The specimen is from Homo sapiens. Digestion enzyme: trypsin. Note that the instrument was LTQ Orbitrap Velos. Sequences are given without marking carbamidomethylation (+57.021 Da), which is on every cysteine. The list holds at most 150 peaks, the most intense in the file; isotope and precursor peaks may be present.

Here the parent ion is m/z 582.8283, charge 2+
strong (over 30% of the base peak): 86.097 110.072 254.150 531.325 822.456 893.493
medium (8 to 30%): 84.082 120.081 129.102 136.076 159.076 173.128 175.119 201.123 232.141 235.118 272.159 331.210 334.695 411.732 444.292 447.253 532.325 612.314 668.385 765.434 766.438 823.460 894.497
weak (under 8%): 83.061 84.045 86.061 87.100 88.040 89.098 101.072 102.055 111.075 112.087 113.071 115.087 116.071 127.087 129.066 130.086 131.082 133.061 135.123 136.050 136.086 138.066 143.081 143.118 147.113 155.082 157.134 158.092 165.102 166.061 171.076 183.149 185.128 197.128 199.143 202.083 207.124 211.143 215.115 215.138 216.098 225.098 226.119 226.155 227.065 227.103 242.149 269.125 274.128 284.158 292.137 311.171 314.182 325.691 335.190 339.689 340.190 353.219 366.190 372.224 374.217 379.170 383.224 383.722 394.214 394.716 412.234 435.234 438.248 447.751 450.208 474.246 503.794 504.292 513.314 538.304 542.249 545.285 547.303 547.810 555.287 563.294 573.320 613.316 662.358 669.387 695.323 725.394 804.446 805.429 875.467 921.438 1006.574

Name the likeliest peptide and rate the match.
- ASLAGPHSIVGR | confident, 99%

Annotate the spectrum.
imm(L/I) = 86.097 | y5 = 531.325 | b3-H2O = 254.150 | y8 = 822.456 | y9 = 893.493 | imm(H) = 110.072 | y7 = 765.434 | y6(2+) = 334.695 | y9(2+) = 447.253 | y1 = 175.119 | y6 = 668.385 | y8(2+) = 411.732 | internal-PH = 235.118 | y8 13C = 823.460 | b2 = 159.076 | y7 13C = 766.438 | y2 = 232.141 | y3 = 331.210 | y9 13C = 894.497 | y4 = 444.292 | b3 = 272.159 | internal-SL-CO = 173.128 | y5 13C = 532.325 | internal-SL = 201.123 | y7(2+) = 383.224 | y6-H2O(2+) = 325.691 | y9(2+) 13C = 447.751 | y1-NH3 = 158.092 | internal-LA-CO = 157.134 | y7-H2O(2+) = 374.217 | a2 = 131.082 | y7(2+) 13C = 383.722 | y11(2+) = 547.303 | y6 13C = 669.387 | imm(R-NH3) = 112.087 | y8(2+) 13C = 412.234 | internal-GP-CO = 127.087 | internal-PH-CO = 207.124 | internal-GP = 155.082 | y8-NH3 = 805.429 | internal-AGP = 226.119 | internal-HS = 225.098 | y5-H2O = 513.314 | internal-GPHS = 379.170 | internal-LA = 185.128 | internal-GPH = 292.137 | y11(2+) 13C = 547.810 | internal-LAG = 242.149 | y3-NH3 = 314.182 | y10(2+) = 503.794 | internal-AG-CO = 101.072 | y2-NH3 = 215.115 | y9-H2O(2+) = 438.248 | imm(L/I) 13C = 87.100 | y10(2+) 13C = 504.292 | internal-AG = 129.066 | y10 = 1006.574 | y8-H2O = 804.446 | y11-H2O(2+) = 538.304 | internal-PHSI = 435.234 | imm(H) 13C = 111.075

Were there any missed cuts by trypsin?
Missed sites: 0.

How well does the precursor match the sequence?
The theoretical m/z is 582.8278, which gives an error of +0.8 ppm.

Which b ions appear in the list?
b2 and b3.

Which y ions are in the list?
y1, y2, y3, y4, y5, y6, y7, y8, y9, y10 and y11.